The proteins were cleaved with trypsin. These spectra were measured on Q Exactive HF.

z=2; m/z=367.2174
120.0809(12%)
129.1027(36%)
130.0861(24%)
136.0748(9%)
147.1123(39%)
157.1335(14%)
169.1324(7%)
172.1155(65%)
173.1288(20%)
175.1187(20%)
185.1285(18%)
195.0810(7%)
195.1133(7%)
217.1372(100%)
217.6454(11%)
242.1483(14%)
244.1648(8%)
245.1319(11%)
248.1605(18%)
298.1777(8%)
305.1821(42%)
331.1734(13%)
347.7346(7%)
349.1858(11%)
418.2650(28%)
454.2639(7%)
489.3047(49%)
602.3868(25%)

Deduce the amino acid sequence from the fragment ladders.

Taking the precursor at m/z 367.2174 with its charge of 2+, we get a neutral mass of 732.420 Da.

y series, read from the C-terminus, starting from water plus a proton (19.018):
y1 147.1123: +128.0945 = K
y2 248.1605: +101.0482 = T
y3 305.1821: +57.0216 = G
y4 418.2650: +113.0829 = L/I
y5 489.3047: +71.0397 = A
y6 602.3868: +113.0821 = L/I
Spacing between the final y ion and MH+: 131.04 = M

The peptide assignment is MLALGTK, for which the calculated mass is 732.420 Da. Caveat: nothing in these steps tells L from I.

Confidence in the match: confident
Peak labels:
129.1027,y1-18
130.0861,y1-17
147.1123,y1
157.1335,internal-LA-28
185.1285,internal-LA
217.1372,a2
242.1483,internal-ALG
245.1319,b2
248.1605,y2
305.1821,y3
418.2650,y4
489.3047,y5
602.3868,y6